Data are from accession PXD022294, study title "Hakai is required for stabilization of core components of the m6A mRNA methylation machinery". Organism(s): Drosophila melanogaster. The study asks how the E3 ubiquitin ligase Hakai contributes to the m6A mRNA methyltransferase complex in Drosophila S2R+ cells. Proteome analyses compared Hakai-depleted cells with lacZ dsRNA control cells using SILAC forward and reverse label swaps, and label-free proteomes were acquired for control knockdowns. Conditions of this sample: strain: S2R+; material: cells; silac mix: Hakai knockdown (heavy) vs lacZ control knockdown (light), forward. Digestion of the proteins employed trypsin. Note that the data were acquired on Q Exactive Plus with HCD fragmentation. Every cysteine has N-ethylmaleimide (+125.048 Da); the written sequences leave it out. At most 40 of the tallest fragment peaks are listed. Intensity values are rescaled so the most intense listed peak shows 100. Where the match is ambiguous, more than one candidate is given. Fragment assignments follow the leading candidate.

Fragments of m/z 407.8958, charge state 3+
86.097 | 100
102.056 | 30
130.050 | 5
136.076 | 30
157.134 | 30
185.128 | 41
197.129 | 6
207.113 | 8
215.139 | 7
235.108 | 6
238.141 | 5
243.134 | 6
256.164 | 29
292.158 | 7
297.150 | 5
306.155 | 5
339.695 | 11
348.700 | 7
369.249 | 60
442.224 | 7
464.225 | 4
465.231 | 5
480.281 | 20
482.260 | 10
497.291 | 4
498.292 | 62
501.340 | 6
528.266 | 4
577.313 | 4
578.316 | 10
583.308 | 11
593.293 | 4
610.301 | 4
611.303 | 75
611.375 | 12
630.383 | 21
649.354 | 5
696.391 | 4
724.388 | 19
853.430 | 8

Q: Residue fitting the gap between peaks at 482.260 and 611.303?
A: Observed difference: 129.043. Matching residue: glutamate (E). Residue mass: 129.043.

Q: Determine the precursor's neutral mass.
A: The neutral mass is 1220.666 Da, from (m/z − 1.00728) × 3.

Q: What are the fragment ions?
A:
185.128 y1 +R[Label:13C(6)15N(4)]
256.164 y2 +A
369.249 y3 +L
498.292 y4 +E
611.375 y5 +L
482.260 b4
611.303 b5 +E
306.155 b5 2+
724.388 b6 +L
853.430 b7 +E
480.281 y4-H2O
465.231 b4-NH3
593.293 b5-H2O
297.150 b5-H2O 2+
583.308 a5
696.391 a6
215.139 int(EL-CO)
243.134 int(EL)
86.097 immonium L/I
102.056 immonium E

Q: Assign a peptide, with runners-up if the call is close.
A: LR[Label:13C(6)15N(4)]DSELELAR[Label:13C(6)15N(4)]
ID confidence: 99%

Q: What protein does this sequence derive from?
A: Protein peanut (pnut, P40797), residues 463 to 472.

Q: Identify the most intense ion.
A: It is immonium L/I at m/z 86.097: the immonium ion of leucine or isoleucine.

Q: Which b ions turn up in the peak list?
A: b4, b5, b6 and b7.